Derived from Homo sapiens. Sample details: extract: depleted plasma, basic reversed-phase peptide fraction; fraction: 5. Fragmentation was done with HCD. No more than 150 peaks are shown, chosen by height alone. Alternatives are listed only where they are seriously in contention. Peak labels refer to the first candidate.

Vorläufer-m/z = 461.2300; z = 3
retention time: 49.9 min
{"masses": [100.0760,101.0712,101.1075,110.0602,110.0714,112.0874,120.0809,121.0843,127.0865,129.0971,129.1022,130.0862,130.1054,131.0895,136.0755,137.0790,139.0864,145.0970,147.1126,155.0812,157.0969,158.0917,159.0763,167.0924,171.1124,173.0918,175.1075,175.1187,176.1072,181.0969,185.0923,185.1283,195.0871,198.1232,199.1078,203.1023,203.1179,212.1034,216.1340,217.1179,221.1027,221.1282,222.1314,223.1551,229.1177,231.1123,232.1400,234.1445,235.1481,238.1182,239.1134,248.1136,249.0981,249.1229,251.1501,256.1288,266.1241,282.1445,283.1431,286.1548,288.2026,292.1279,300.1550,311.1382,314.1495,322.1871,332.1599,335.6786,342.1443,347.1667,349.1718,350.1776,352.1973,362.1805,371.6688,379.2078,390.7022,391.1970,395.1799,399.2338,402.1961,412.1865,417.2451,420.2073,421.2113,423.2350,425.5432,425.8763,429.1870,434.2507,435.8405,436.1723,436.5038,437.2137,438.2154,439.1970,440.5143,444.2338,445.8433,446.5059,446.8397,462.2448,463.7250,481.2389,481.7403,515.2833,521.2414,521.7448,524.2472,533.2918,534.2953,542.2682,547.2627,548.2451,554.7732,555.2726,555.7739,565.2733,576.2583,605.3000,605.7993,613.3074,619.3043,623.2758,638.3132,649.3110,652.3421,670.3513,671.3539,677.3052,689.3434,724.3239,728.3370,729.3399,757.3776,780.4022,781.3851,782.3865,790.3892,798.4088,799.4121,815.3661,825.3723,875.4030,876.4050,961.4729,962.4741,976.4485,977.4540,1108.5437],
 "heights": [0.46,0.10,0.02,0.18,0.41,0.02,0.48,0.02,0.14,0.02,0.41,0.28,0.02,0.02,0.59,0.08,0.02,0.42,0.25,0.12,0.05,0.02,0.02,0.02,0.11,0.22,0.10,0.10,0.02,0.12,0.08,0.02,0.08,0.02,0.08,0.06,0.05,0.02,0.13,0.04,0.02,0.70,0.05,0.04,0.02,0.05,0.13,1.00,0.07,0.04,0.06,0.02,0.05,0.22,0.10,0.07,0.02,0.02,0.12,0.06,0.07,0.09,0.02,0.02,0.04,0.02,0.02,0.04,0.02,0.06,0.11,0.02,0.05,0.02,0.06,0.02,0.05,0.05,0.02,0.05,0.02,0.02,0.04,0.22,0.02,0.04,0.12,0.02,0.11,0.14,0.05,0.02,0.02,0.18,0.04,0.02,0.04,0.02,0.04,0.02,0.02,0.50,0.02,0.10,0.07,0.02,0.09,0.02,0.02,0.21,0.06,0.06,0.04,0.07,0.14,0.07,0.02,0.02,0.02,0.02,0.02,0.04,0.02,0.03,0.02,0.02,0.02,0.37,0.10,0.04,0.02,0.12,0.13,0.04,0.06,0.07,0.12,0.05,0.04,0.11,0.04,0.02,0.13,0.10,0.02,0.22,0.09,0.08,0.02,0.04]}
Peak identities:
147.1126,y1 +K
234.1445,y2 +S
349.1718,y3 +D
420.2073,y4 +A
533.2918,y5 +L
670.3513,y6 +H
335.6786,y6++
798.4088,y7 +Q
961.4729,y8 +Y
481.2389,y8++
1108.5437,y9 +F
554.7732,y9++
605.3000,y10++ +T
173.0918,b2 +AT
129.1022,y1-H2O
130.0862,y1-NH3
216.1340,y2-H2O
217.1179,y2-NH3
402.1961,y4-H2O
515.2833,y5-H2O
652.3421,y6-H2O
780.4022,y7-H2O
781.3851,y7-NH3
390.7022,y7-H2O++
391.1970,y7-NH3++
155.0812,b2-H2O
256.1288,b3-H2O
145.0970,a2
175.1075,internal-TT-CO
185.0923,internal-TT-H2O
185.1283,internal-LA
203.1023,internal-TT
221.1282,internal-TF-CO
223.1551,internal-HL-CO
231.1123,internal-TF-H2O
249.1229,internal-TF
251.1501,internal-HL
266.1241,internal-QH
283.1431,internal-FY-CO
292.1279,internal-YQ
300.1550,internal-LAD
311.1382,internal-FY
322.1871,internal-HLA
379.2078,internal-QHL
412.1865,internal-TFY
429.1870,internal-YQH
437.2137,internal-HLAD
439.1970,internal-FYQ
542.2682,internal-YQHL
576.2583,internal-FYQH
101.0712,Imm-Q
101.1075,Imm-K
110.0714,Imm-H
120.0809,Imm-F
136.0755,Imm-Y
121.0843,Imm-F isotope
130.1054,y1-H2O isotope
131.0895,y1-NH3 isotope
137.0790,Imm-Y isotope
222.1314,internal-TF-CO isotope
235.1481,y2 isotope
350.1776,y3 isotope
421.2113,y4 isotope
438.2154,internal-HLAD isotope
481.7403,y8++ isotope
534.2953,y5 isotope
555.2726,y9++ isotope
555.7739,y9++ 2nd isotope
605.7993,y10++ isotope
671.3539,y6 isotope
782.3865,y7-NH3 isotope
799.4121,y7 isotope
962.4741,y8 isotope
Candidate peptides:
* ATTFYQHLADSK (0.99)
Molecular formula: C62H92N16O20
Calculated mass: 1380.6674 Da
Precursor mass error: +0.6 ppm
Taxon: Homo sapiens
Measured neutral mass: 1380.668 Da